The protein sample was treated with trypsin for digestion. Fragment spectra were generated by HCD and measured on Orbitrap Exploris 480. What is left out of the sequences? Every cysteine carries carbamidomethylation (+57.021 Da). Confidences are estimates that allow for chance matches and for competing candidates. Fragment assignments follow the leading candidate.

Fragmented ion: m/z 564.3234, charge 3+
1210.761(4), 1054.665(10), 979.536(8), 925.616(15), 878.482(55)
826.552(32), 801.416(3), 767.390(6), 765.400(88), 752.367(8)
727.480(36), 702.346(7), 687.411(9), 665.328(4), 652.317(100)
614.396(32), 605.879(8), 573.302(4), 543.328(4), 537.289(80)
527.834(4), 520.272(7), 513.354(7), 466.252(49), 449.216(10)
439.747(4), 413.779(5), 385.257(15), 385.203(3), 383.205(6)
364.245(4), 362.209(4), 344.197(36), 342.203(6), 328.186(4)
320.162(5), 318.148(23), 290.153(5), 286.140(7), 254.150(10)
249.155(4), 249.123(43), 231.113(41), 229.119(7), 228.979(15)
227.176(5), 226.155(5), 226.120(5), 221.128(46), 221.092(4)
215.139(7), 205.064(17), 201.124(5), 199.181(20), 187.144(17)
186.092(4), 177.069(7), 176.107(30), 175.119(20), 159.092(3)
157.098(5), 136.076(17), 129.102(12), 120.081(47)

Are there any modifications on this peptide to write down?
Yes. To be listed: oxidation on M1.

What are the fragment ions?
* 175.119 = y1
* 385.257 = y3
* 513.354 = y4
* 614.396 = y5
* 727.480 = y6
* 364.245 = y6++
* 826.552 = y7
* 413.779 = y7++
* 925.616 = y8
* 1054.665 = y9
* 527.834 = y9++
* 1210.761 = y11
* 605.879 = y11++
* 687.411 = y12++
* 205.064 = b2
* 318.148 = b3
* 254.150 = b3-CH4SO
* 573.302 = b6-CH4SO
* 702.346 = b7-CH4SO
* 801.416 = b8-CH4SO
* 177.069 = a2
* 290.153 = a3
* 286.140 = internal GVE
* 320.162 = internal YGV
* 328.186 = internal VEV
* 136.076 = immonium Y

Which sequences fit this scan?
M[+15.9949]GIYGVEVVITKPLR (prob. 99%)

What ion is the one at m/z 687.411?
The peak at m/z 687.411 comes from y12++, that is, the last 12 residues (YGVEVVITKPLR), charge 2+.

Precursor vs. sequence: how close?
The expected m/z is 564.3235, making the error -0.2 ppm.